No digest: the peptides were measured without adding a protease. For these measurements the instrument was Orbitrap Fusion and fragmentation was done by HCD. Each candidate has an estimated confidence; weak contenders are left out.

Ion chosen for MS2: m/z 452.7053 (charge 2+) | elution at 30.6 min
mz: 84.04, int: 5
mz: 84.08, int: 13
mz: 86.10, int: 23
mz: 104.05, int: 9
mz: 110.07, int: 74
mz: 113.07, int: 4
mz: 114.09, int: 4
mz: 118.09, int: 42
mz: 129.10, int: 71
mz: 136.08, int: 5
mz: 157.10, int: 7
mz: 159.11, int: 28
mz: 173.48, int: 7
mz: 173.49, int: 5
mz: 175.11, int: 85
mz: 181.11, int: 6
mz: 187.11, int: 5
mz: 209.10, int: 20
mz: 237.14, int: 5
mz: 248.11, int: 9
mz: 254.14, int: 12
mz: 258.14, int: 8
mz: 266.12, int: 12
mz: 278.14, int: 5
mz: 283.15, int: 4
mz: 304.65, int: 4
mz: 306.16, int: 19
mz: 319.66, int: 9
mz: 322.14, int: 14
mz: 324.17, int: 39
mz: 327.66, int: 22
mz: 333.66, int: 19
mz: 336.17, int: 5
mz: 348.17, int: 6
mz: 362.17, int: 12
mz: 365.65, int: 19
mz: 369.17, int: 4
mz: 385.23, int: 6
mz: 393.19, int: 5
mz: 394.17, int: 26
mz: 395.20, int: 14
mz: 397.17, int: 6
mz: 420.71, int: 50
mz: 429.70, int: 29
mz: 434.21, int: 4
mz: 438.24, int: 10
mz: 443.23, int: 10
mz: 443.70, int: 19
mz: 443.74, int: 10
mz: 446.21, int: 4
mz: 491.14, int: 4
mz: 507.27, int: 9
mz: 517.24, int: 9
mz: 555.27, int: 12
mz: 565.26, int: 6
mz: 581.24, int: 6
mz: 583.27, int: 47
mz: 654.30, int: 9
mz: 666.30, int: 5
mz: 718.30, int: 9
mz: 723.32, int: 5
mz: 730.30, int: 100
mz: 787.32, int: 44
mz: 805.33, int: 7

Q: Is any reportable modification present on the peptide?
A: Yes. To report: oxidation on M7.

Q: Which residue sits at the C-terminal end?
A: Residue: valine (V).

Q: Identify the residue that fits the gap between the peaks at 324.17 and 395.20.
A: Measured gap 71.03 versus residue mass 71.04: a match to alanine (A).

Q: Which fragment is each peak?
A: 118.09 y1, 175.11 y2, 322.14 y3, 581.24 y6, 718.30 y7, 187.11 b2, 324.17 b3, 395.20 b4, 583.27 b6, 730.30 b7, 365.65 b7^2, 787.32 b8, 394.17 b8^2, 157.10 y2-H2O, 258.14 y3-CH4SO, 446.21 y5-CH4SO, 517.24 y6-CH4SO, 654.30 y7-CH4SO, 306.16 b3-H2O, 434.21 b5-H2O, 565.26 b6-H2O, 666.30 b7-CH4SO, 723.32 b8-CH4SO, 159.11 a2, 555.27 a6, 420.71 prec-CH4SO^2, 443.70 prec-H2O^2, 181.11 int. HA-CO, 209.10 int. HA, 237.14 int. VH, 266.12 int. HAG, 397.17 int. HAGM, 104.05 immonium M, 110.07 immonium H

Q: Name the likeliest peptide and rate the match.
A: SVHAGMM(+15.99)GV
Match probability: 0.99

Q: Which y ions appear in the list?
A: y1, y2, y3, y6 and y7.

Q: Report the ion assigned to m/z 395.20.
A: The peak at m/z 395.20 is b4: the first 4 residues (SVHA), charge 1+.